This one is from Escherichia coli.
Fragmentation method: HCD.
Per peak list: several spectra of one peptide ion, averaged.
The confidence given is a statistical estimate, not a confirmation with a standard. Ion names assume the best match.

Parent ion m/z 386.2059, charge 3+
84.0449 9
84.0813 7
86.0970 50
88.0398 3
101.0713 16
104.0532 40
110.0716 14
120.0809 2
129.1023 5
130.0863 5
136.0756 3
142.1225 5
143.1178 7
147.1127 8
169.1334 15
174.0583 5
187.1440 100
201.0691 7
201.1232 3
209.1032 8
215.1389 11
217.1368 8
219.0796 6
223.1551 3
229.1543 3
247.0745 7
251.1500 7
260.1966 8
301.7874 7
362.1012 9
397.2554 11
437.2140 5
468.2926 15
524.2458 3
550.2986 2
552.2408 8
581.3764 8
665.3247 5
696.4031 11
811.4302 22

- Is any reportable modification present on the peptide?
  None to report.

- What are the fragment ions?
  147.1127	y1
260.1966	y2
397.2554	y3
468.2926	y4
581.3764	y5
696.4031	y6
811.4302	y7
215.1389	b2
129.1023	y1-H2O
130.0863	y1-NH3
187.1440	a2
209.1032	int AH
219.0796	int MD-CO
223.1551	int HL-CO
247.0745	int MD
251.1500	int HL
362.1012	int MDD
437.2140	int DIAH
84.0813	Imm-K-NH3
86.0970	Imm-L/I
88.0398	Imm-D
104.0532	Imm-M
110.0716	Imm-H

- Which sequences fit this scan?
  TLMDDIAHLK (99%)

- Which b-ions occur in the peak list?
  b2.